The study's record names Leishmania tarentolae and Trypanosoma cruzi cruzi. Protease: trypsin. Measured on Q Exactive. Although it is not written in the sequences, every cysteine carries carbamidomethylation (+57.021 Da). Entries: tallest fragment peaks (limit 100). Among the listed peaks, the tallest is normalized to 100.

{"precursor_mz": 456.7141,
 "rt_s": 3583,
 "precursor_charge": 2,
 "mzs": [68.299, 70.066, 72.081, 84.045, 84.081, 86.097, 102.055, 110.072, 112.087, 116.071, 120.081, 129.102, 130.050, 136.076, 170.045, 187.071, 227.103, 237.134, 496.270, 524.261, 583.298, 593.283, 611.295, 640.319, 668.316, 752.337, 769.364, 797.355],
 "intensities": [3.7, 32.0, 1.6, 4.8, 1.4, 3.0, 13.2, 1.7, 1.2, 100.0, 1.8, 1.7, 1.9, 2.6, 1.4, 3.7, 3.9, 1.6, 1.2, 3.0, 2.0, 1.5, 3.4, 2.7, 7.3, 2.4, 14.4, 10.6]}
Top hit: RFGYSGEP (confident, 99%)
Modified residues: none; Theoretical neutral mass: 911.4137 Da; Share of listed intensity explained: 91%; Cleavages seen: 4 of 7
Interpreted peaks: {"70.066": "immonium P", "84.045": "immonium E-H2O", "102.055": "immonium E", "112.087": "immonium R-NH3", "116.071": "y1", "120.081": "immonium F", "136.076": "immonium Y", "187.071": "int GE", "227.103": "y2-H2O", "496.270": "a4", "524.261": "b4", "583.298": "a5", "593.283": "b5-H2O", "611.295": "b5", "640.319": "a6", "668.316": "b6", "769.364": "a7", "797.355": "b7"}